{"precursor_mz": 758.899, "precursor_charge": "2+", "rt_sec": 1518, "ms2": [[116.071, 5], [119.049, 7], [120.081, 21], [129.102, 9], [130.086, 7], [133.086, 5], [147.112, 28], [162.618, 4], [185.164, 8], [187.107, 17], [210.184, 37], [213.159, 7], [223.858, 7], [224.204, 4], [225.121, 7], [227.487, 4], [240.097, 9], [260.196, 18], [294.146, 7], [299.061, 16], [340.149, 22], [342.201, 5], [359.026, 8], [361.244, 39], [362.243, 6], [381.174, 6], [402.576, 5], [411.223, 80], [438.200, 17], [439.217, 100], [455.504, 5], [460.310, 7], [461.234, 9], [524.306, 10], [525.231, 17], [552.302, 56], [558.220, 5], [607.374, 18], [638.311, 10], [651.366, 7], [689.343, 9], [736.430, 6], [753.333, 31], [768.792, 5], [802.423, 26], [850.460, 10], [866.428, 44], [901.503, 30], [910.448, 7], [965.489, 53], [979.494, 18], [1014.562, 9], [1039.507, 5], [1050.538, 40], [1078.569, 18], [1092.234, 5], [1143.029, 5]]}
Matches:
* [-17.0265]-QLDVIVLDLSGSM[+15.9949]K | 99%
Calculated mass: 1515.7854 Da | Bonds covered: 12 of 13 | Organism: Dictyostelium discoideum | Neutral mass: 1515.783 Da | Order not shown by the fragments: Q1-L2
Peak labels: 129.102 is y1-H2O | 130.086 is y1-NH3 | 147.112 is y1 | 185.164 is internal-VI-CO | 213.159 is internal-VI | 225.121 is b2 | 294.146 is y2 | 340.149 is b3 | 342.201 is internal-LDL | 381.174 is y3 | 411.223 is a4 | 438.200 is y4 | 439.217 is b4 | 461.234 is y5-CH4SO | 524.306 is a5 | 525.231 is y5 | 552.302 is b5 | 638.311 is y6 | 651.366 is b6 | 689.343 is y7-CH4SO | 753.333 is y7 | 802.423 is y8-CH4SO | 866.428 is y8 | 965.489 is y9 | 1078.569 is y10

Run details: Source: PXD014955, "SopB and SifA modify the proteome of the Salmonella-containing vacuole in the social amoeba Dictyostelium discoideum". The study covers Dictyostelium discoideum and Salmonella enterica subsp. enterica serovar Typhimurium str. 14028S. The sample: fraction: gel slice 4. The protease here was trypsin. How were the spectra acquired? On Q Exactive, using HCD.